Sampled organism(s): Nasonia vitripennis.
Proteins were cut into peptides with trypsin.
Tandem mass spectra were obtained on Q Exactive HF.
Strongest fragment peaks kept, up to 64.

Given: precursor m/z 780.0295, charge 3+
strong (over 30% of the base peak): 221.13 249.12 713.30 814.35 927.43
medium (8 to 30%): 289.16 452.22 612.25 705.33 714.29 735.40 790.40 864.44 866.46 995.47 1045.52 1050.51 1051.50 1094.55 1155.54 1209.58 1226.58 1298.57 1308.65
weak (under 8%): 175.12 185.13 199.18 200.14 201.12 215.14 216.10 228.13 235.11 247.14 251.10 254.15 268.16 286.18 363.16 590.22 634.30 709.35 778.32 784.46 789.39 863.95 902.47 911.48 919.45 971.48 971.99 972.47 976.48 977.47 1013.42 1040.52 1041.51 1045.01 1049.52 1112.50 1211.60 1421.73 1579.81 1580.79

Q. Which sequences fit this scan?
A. LATFFESC[Carbamidomethyl]GVADLITTC[Carbamidomethyl]YGGR
Match confidence: secure, 99%

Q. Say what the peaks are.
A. 175.12 [y1], 185.13 [b2], 215.14 [internal-IT], 221.13 [internal-TF-CO], 228.13 [internal-GVA], 249.12 [internal-TF], 268.16 [b3-H2O], 286.18 [b3], 289.16 [y3], 452.22 [y4], 612.25 [y5], 709.35 [b6], 713.30 [y6], 814.35 [y7], 927.43 [y8], 1040.52 [y9], 1112.50 [b10], 1155.54 [y10], 1226.58 [y11], 1298.57 [b12]

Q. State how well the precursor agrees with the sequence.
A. Calculated m/z 780.0329 implies an error of -4.4 ppm.

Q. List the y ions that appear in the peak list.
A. y1, y3, y4, y5, y6, y7, y8, y9, y10 and y11.

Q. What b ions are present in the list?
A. b2, b3, b6, b10 and b12.

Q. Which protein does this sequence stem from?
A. Glycerol-3-phosphate dehydrogenase [NAD(+)] (A0A7M7H7T6), residues 250 to 270.